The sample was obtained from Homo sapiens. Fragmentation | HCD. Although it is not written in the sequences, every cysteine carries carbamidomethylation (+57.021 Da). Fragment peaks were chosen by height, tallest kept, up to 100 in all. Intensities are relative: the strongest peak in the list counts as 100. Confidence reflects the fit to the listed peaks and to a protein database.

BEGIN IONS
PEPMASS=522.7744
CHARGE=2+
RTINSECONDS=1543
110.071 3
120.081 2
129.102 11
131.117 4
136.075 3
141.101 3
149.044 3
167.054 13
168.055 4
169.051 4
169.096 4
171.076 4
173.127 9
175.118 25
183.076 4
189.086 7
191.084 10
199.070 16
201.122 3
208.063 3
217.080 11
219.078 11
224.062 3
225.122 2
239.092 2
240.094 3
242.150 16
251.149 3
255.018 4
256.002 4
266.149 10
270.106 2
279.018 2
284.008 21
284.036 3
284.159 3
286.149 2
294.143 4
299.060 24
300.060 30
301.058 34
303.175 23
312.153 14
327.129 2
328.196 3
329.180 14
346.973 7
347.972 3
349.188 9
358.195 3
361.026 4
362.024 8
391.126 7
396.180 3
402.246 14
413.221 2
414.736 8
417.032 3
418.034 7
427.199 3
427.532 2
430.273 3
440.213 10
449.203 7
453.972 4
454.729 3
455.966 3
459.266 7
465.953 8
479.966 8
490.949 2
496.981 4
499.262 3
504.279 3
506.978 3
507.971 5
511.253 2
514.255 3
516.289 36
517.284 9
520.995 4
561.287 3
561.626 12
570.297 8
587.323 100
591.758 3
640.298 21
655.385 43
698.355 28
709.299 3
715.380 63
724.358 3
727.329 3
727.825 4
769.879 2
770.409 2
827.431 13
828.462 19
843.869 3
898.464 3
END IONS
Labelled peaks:
mz,ion
175.118,y1 +R
303.175,y2 +Q
402.246,y3 +V
516.289,y4 +N
587.323,y5 +A
715.380,y6 +Q
358.195,y6²⁺
828.462,y7 +L
414.736,y7²⁺
217.080,b2 +ES
286.149,y2-NH3
499.262,y4-NH3
570.297,y5-NH3
698.355,y6-NH3
898.464,y8-NH3
199.070,b2-H2O
312.153,b3-H2O
440.213,b4-H2O
511.253,b5-H2O
724.358,b7-H2O
189.086,a2
514.255,precursor-NH3²⁺
173.127,internal SL-CO
201.122,internal SL
242.150,internal LQ
329.180,internal SLQ
Possible identities:
* ESLQANVQR [99%]
Molecular formula: C42H73N15O16
Calculated monoisotopic mass: 1043.5360 Da
Error: -1.6 ppm
Intensity explained: 48%
Protein: Large ribosomal subunit protein eL13 (RPL13, P26373)
Organism: Homo sapiens
Observed mass: 1043.534 Da
Residues whose order the peaks leave open: E1-S2